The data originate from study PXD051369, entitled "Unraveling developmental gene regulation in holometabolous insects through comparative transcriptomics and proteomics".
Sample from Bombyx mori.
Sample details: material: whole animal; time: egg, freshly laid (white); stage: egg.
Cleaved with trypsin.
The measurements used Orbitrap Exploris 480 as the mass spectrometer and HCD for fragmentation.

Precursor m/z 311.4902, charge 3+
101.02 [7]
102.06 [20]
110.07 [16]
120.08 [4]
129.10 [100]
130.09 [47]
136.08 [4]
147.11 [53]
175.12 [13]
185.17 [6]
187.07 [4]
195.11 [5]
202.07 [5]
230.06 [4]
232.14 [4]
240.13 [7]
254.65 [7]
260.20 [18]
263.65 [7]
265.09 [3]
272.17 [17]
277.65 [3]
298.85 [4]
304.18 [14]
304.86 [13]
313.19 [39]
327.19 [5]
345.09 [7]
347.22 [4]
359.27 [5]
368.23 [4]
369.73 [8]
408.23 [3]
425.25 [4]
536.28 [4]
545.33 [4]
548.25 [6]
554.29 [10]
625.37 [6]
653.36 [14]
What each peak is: 147.11 (y(1) +K) | 304.18 (b(2) +RF) | 548.25 (b(4) +ED) | 129.10 (y(1)-H2O) | 130.09 (y(1)-NH3) | 102.06 (E immonium) | 110.07 (H immonium) | 120.08 (F immonium)
Potential peptides:
#1 RFEDHTK (fairly confident, 95%)
Modified residues: none
Formula: C40H61N13O13
Precursor error: -2.6 ppm
Explained intensity: 51%
Cleavages seen: 3 of 6
Measured neutral mass: 931.449 Da
Residues whose order the peaks leave open: R1-F2, E3-D4, H5-T6